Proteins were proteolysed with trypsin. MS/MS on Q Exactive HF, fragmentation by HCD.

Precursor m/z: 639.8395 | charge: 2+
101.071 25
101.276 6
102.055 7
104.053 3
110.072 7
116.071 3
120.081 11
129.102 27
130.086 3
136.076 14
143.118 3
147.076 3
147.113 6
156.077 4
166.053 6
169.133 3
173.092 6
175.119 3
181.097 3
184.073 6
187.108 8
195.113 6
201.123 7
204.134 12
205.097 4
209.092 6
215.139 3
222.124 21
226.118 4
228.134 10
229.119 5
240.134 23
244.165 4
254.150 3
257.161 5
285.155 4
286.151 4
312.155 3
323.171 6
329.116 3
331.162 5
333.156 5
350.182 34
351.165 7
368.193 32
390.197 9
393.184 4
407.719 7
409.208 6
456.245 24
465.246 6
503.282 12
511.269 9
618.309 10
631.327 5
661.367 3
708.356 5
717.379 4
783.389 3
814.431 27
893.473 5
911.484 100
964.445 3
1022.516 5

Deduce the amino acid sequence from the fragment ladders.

Precursor m/z 639.8395 at 2+ works out to 1277.664 Da neutral mass.

y series from the C-terminal end, starting value H2O + H+ (19.018):
y1 147.113: +128.095 = K
y2 204.134: +57.021 = G
y? 390.197: +186.063 = a gap that may be W, or A + D, or E + G (this step gives no order)
y? 503.282: +113.085 = L/I
y? 618.309: +115.027 = D
y? 717.379: +99.070 = V
y? 814.431: +97.052 = P
y? 911.484: +97.053 = P
Taking the last y ion from MH+ leaves 367.19 = a gap of unknown composition

b ladder as read from the N-terminus, with a proton (1.007) as the base:
b? 240.134: +239.127 = a gap of unknown composition
b? 368.193: +128.059 = Q
b? 465.246: +97.053 = P
b? 661.367: +196.121 = a gap that may be P + V (this step gives no order)

These singly charged ions give only part of the sequence: [239.127]QPPVDL[186.063]GK. L stands for leucine or isoleucine, which have the same mass.

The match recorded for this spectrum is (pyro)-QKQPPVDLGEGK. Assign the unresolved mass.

239.127 Da is (pyro)-QK, whose residues add up to 239.127.
186.063 Da is GE, whose residues add up to 186.064.
Its calculated mass is 1277.662 Da, and the precursor gives 1277.664.

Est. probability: 99%
Fragment annotation: [(101.071, "imm Q"), (102.055, "imm E"), (129.102, "y1-H2O"), (130.086, "y1-NH3"), (147.113, "y1"), (187.108, "y2-NH3"), (195.113, "internal PP"), (201.123, "internal DL-CO"), (204.134, "y2"), (222.124, "b2-H2O"), (226.118, "internal QP"), (229.119, "internal DL"), (240.134, "b2"), (257.161, "internal KQ"), (312.155, "internal PVD"), (323.171, "internal QPP"), (350.182, "b3-H2O"), (351.165, "b3-NH3"), (368.193, "b3"), (390.197, "y4"), (407.719, "y8 2+"), (409.208, "internal PPVD"), (456.245, "y9 2+"), (465.246, "b4"), (503.282, "y5"), (511.269, "y10-H2O 2+"), (618.309, "y6"), (631.327, "precursor-NH3 2+"), (661.367, "b6"), (717.379, "y7"), (814.431, "y8"), (893.473, "y9-H2O"), (911.484, "y9"), (1022.516, "y10-NH3")]